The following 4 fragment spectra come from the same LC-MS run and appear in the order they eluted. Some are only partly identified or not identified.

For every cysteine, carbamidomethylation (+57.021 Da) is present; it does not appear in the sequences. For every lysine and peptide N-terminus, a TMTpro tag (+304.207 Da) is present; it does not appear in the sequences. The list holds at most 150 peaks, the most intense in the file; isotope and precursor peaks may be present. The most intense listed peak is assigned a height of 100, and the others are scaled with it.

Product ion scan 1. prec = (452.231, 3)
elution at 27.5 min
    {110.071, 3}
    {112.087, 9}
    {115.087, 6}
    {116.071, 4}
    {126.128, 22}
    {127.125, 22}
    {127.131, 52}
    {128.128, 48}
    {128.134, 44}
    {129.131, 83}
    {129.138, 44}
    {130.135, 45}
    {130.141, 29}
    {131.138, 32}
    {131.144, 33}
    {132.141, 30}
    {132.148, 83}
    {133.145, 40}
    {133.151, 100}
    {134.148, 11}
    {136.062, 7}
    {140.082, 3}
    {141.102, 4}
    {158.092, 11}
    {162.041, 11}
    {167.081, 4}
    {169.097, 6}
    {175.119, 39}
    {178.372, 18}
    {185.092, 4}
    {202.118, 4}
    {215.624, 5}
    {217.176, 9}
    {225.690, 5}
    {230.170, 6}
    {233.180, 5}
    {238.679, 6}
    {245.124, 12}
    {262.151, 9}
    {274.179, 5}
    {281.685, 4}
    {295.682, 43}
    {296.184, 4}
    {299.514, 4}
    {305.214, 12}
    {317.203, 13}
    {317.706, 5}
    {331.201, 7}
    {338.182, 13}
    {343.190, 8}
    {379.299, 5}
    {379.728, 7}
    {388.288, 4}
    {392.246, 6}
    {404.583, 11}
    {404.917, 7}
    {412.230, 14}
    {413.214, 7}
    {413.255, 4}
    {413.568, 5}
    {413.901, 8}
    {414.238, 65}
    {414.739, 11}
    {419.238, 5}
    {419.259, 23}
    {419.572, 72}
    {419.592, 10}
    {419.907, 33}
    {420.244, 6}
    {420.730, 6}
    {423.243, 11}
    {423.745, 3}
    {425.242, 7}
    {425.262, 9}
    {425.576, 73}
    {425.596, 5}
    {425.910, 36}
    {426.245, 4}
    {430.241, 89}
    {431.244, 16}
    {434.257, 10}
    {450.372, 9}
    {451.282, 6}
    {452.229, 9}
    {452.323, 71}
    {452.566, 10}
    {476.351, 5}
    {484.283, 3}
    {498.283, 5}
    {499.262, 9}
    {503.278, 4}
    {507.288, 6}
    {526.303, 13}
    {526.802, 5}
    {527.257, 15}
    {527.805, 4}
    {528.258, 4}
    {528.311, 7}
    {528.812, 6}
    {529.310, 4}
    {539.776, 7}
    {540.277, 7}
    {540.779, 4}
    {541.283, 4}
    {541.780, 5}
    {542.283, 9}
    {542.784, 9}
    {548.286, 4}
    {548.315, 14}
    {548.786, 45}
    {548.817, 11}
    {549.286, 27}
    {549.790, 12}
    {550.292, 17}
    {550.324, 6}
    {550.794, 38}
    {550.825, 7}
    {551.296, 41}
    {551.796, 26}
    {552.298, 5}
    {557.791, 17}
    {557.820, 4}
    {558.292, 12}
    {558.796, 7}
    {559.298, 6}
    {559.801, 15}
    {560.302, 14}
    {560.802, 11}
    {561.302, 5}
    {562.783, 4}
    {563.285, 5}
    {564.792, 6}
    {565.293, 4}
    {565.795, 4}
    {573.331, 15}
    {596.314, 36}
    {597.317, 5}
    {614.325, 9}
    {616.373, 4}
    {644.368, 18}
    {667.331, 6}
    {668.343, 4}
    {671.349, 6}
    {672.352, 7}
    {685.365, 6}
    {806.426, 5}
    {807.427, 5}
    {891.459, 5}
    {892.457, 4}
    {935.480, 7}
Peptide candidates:
1. ERAPS(ph)PASR 0.99
Explained peaks: [(112.087, "immonium R-17"), (126.128, "reporter"), (127.125, "reporter"), (127.131, "reporter"), (128.128, "reporter"), (128.134, "reporter"), (129.131, "reporter"), (129.138, "reporter"), (130.135, "reporter"), (130.141, "reporter"), (131.138, "reporter"), (131.144, "reporter"), (132.141, "reporter"), (132.148, "reporter"), (133.145, "reporter"), (133.151, "reporter"), (134.148, "reporter"), (158.092, "y1-17"), (175.119, "y1"), (215.624, "y4^2"), (245.124, "y2-17"), (262.151, "y2"), (295.682, "b2^2"), (296.184, "b2^2 isotope"), (305.214, "tag ion"), (331.201, "b3^2"), (379.728, "b4^2"), (412.230, "y4-18"), (413.214, "y4-17"), (414.238, "b5-98^2"), (414.739, "b5-98^2 isotope"), (419.572, "parent-98^3"), (419.907, "parent-98^3 isotope"), (420.244, "parent-98^3 2nd isotope"), (430.241, "y4"), (431.244, "y4 isotope"), (434.257, "b1"), (452.229, "parent^3"), (452.566, "parent^3 isotope"), (498.283, "b7-98^2"), (499.262, "y5-98"), (573.331, "b2-17"), (596.314, "y6-98"), (597.317, "y6-98 isotope"), (644.368, "b3-17")]

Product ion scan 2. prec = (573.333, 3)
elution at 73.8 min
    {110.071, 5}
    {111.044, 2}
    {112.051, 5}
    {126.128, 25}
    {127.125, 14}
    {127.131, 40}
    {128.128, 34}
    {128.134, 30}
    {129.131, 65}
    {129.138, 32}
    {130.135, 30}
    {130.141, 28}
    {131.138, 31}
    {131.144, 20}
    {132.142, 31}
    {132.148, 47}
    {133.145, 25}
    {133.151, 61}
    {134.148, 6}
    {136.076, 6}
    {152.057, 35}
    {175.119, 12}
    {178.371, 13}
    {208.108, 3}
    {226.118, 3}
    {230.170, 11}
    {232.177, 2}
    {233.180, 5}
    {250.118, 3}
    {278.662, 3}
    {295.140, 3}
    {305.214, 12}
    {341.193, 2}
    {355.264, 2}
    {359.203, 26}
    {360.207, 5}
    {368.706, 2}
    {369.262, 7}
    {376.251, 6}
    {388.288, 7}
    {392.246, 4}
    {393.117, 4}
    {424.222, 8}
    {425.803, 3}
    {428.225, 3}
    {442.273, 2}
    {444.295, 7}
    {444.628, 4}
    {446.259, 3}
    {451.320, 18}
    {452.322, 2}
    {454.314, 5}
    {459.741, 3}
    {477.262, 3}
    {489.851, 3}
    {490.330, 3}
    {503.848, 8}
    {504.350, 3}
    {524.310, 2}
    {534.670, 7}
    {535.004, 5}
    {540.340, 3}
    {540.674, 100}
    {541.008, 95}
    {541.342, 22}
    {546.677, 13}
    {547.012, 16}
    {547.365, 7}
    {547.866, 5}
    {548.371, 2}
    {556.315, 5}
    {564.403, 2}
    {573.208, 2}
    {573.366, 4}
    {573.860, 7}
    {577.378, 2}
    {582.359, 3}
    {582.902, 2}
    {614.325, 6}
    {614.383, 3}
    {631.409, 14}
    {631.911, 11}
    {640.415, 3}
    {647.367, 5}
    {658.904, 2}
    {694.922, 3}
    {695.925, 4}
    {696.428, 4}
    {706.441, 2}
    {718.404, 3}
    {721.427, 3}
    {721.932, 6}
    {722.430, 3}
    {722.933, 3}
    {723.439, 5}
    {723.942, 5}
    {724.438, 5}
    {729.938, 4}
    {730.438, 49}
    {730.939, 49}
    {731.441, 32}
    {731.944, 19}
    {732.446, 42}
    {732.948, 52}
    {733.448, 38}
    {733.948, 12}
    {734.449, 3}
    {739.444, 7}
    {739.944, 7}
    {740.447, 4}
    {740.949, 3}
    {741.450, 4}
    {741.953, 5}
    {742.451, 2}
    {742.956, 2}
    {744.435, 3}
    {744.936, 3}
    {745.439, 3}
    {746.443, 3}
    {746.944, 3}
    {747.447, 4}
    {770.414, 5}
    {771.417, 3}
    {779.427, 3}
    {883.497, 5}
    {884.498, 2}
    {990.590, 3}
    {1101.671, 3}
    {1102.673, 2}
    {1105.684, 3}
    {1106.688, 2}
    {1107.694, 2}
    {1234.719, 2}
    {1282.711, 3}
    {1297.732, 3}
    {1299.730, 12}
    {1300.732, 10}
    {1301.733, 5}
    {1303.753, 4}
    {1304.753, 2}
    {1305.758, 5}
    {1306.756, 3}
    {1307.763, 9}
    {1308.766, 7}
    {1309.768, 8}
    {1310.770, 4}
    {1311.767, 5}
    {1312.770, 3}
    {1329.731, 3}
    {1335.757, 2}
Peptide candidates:
1. KLGVSVS(ph)PSR 0.99
Explained peaks: [(126.128, "reporter"), (127.125, "reporter"), (127.131, "reporter"), (128.128, "reporter"), (128.134, "reporter"), (129.131, "reporter"), (129.138, "reporter"), (130.135, "reporter"), (130.141, "reporter"), (131.138, "reporter"), (131.144, "reporter"), (132.142, "reporter"), (132.148, "reporter"), (133.145, "reporter"), (133.151, "reporter"), (134.148, "reporter"), (175.119, "y1"), (305.214, "tag ion"), (341.193, "y3-18"), (359.203, "y3"), (360.207, "y3 isotope"), (369.262, "b1^2"), (425.803, "b2^2"), (428.225, "y4-98"), (454.314, "b3^2"), (503.848, "b4^2"), (504.350, "b4^2 isotope"), (540.674, "parent-98^3"), (541.008, "parent-98^3 isotope"), (541.342, "parent-98^3 2nd isotope"), (547.365, "b5^2"), (547.866, "b5^2 isotope"), (548.371, "b5^2 2nd isotope"), (614.325, "y6-98"), (631.409, "b7-98^2"), (631.911, "b7-98^2 isotope"), (770.414, "y8-98"), (771.417, "y8-98 isotope"), (883.497, "y9-98"), (884.498, "y9-98 isotope")]

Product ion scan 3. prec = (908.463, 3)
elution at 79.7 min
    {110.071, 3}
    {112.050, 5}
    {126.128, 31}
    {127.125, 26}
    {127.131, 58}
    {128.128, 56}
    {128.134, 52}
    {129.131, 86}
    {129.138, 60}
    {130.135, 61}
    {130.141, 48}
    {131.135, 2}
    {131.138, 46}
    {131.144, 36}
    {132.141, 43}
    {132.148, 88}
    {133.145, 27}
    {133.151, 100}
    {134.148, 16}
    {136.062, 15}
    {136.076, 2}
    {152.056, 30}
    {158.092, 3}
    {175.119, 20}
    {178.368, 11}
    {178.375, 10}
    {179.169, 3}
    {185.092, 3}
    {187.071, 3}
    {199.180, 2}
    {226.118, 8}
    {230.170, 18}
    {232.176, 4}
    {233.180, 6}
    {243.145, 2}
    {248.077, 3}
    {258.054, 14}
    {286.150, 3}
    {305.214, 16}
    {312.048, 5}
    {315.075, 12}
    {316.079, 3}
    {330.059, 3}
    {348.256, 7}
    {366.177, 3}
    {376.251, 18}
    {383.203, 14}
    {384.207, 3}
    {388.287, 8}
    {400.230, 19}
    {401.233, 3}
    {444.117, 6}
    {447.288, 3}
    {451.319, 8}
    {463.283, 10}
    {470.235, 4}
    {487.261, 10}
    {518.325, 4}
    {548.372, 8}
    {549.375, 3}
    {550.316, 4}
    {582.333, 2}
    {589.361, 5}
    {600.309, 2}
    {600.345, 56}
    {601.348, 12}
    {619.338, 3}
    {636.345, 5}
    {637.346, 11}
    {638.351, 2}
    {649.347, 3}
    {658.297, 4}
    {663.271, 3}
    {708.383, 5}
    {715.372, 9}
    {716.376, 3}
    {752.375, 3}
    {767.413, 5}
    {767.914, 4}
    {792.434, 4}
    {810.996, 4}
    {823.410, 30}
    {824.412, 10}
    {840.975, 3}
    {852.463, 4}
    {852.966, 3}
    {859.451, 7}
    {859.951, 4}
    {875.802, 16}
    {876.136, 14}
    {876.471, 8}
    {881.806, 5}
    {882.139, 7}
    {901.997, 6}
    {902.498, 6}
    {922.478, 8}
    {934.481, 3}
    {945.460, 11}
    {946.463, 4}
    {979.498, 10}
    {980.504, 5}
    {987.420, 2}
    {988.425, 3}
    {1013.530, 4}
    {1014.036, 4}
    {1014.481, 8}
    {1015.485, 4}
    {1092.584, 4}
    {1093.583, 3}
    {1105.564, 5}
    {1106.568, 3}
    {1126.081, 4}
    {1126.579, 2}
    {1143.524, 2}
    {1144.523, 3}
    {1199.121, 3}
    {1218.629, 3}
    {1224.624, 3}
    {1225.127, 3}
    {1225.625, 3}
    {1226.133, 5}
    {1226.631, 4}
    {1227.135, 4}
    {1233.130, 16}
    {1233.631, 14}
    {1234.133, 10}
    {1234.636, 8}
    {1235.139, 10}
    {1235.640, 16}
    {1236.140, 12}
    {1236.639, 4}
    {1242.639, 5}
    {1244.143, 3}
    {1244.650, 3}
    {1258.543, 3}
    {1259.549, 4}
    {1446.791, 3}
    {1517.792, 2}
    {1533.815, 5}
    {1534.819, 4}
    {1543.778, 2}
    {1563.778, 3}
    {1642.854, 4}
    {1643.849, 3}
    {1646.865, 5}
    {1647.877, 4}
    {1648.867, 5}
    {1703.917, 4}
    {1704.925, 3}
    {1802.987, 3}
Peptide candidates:
1. ASSSADVGISKS(ph)TEDLSPQR 0.98
Explained peaks: [(126.128, "reporter"), (127.125, "reporter"), (127.131, "reporter"), (128.128, "reporter"), (128.134, "reporter"), (129.131, "reporter"), (129.138, "reporter"), (130.135, "reporter"), (130.141, "reporter"), (131.135, "reporter"), (131.138, "reporter"), (131.144, "reporter"), (132.141, "reporter"), (132.148, "reporter"), (133.145, "reporter"), (133.151, "reporter"), (134.148, "reporter"), (158.092, "y1-17"), (175.119, "y1"), (185.092, "SP internal"), (187.071, "AD internal"), (226.118, "PQ internal"), (286.150, "y2-17"), (305.214, "tag ion"), (348.256, "a1"), (376.251, "b1"), (383.203, "y3-17"), (384.207, "y3-17 isotope"), (400.230, "y3"), (401.233, "y3 isotope"), (463.283, "b2"), (470.235, "y4-17"), (487.261, "y4"), (550.316, "b3"), (582.333, "y5-18"), (600.309, "KS(ph) internal"), (600.345, "y5"), (601.348, "y5 isotope"), (619.338, "b4-18"), (637.346, "b4"), (638.351, "b4 isotope"), (708.383, "b5"), (715.372, "y6"), (716.376, "y6 isotope"), (767.413, "y11-98^2"), (767.914, "y11-98^2 isotope"), (823.410, "b6"), (824.412, "b6 isotope"), (840.975, "b12-98^2"), (852.463, "y13-98^2"), (852.966, "y13-98^2 isotope"), (875.802, "parent-98^3"), (876.136, "parent-98^3 isotope"), (876.471, "parent-98^3 2nd isotope"), (901.997, "y14-98^2"), (902.498, "y14-98^2 isotope"), (922.478, "b7"), (945.460, "y8"), (946.463, "y8 isotope"), (979.498, "b8"), (980.504, "b8 isotope"), (1013.530, "b15-98^2"), (1014.036, "b15-98^2 isotope"), (1014.481, "y9-98"), (1015.485, "y9-98 isotope"), (1092.584, "b9"), (1093.583, "b9 isotope"), (1446.791, "y10-98"), (1533.815, "y11-98"), (1534.819, "y11-98 isotope"), (1703.917, "y13-98"), (1704.925, "y13-98 isotope"), (1802.987, "y14-98")]

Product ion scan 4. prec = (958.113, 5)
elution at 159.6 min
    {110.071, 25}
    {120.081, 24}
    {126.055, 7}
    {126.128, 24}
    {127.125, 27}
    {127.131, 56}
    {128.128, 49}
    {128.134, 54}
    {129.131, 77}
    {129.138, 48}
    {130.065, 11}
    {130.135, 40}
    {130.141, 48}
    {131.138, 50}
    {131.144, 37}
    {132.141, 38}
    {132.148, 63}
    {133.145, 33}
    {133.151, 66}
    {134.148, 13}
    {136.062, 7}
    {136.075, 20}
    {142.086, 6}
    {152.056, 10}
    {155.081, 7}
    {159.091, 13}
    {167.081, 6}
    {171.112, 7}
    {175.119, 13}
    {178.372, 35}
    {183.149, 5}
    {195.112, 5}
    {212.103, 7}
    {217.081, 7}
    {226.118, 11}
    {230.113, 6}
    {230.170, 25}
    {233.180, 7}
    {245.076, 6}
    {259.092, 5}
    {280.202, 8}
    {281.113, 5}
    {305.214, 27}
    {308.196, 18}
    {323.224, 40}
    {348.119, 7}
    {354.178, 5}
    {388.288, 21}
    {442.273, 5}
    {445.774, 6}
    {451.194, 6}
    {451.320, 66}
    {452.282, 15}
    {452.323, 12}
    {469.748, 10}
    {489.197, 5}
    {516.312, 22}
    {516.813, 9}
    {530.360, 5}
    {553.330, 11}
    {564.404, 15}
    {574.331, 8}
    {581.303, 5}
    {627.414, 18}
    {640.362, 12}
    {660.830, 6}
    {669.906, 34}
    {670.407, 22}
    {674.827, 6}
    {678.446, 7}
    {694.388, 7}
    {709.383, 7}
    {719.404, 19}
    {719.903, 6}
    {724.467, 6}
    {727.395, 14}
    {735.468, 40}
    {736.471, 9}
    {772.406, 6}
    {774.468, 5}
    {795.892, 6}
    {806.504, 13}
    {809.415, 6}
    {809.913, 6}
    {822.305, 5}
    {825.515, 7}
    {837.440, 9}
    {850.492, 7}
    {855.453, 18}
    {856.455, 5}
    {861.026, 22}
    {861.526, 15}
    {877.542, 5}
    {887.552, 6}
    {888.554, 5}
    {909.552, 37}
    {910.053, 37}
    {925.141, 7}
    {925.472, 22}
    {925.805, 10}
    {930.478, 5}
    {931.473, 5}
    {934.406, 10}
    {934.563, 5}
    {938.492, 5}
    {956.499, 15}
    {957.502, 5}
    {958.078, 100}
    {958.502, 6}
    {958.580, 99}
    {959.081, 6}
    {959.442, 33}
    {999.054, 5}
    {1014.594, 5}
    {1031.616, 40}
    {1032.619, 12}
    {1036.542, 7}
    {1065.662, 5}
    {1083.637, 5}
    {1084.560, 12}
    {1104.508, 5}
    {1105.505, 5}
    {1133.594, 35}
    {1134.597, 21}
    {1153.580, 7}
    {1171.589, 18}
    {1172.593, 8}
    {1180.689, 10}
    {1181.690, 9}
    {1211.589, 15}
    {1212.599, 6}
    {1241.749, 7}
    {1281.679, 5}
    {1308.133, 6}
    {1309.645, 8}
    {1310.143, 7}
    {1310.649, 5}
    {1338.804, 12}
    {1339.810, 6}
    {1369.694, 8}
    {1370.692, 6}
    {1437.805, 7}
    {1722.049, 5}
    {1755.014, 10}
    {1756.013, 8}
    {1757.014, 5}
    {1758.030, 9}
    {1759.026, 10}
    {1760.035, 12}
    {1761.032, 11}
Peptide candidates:
1. FTSSQTQSPTPPKPPS(ph)PSFELGLSNFPPLPGAAGNLK 0.65
2. FTSSQTQSPTPPKPPSPS(ph)FELGLSNFPPLPGAAGNLK 0.15
3. FTSSQTQSPTPPKPPSPSFELGLS(ph)NFPPLPGAAGNLK 0.15
Positional isomers that this scan does not fully resolve.
Explained peaks (first sequence): [(120.081, "immonium F"), (126.128, "reporter"), (127.125, "reporter"), (127.131, "reporter"), (128.128, "reporter"), (128.134, "reporter"), (129.131, "reporter"), (129.138, "reporter"), (130.135, "reporter"), (130.141, "reporter"), (131.138, "reporter"), (131.144, "reporter"), (132.141, "reporter"), (132.148, "reporter"), (133.145, "reporter"), (133.151, "reporter"), (134.148, "reporter"), (226.118, "PGA internal"), (305.214, "tag ion"), (308.196, "PPL internal"), (354.178, "PGAAG internal"), (451.320, "y1"), (452.282, "b1"), (452.323, "y1 isotope"), (516.312, "y8^2"), (516.813, "y8^2 isotope"), (553.330, "b2"), (564.404, "y2"), (627.414, "PPK internal"), (640.362, "b3"), (669.906, "y11^2"), (670.407, "y11^2 isotope"), (678.446, "y3"), (709.383, "b4-18"), (724.467, "PPKP internal"), (727.395, "b4"), (735.468, "y4"), (736.471, "y4 isotope"), (806.504, "y5"), (825.515, "PTPPK internal"), (837.440, "b5-18"), (855.453, "b5"), (856.455, "b5 isotope"), (877.542, "y6"), (934.563, "y7"), (938.492, "b6-18"), (956.499, "b6"), (957.502, "b6 isotope"), (1014.594, "y8-17"), (1031.616, "y8"), (1032.619, "y8 isotope"), (1084.560, "b7"), (1153.580, "b8-18"), (1171.589, "b8"), (1172.593, "b8 isotope"), (1241.749, "y10"), (1338.804, "y11"), (1339.810, "y11 isotope"), (1369.694, "b10"), (1370.692, "b10 isotope")]

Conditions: The sample derives from Mus musculus. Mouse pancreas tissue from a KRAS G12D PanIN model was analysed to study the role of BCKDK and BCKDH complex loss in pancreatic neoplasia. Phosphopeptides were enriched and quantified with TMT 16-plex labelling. Experimental condition: material: pancreas tissue; extract: phosphopeptide enrichment (Fe-NTA). The proteins had been digested by trypsin. Precursors were fragmented using HCD; instrument: Orbitrap Fusion Lumos.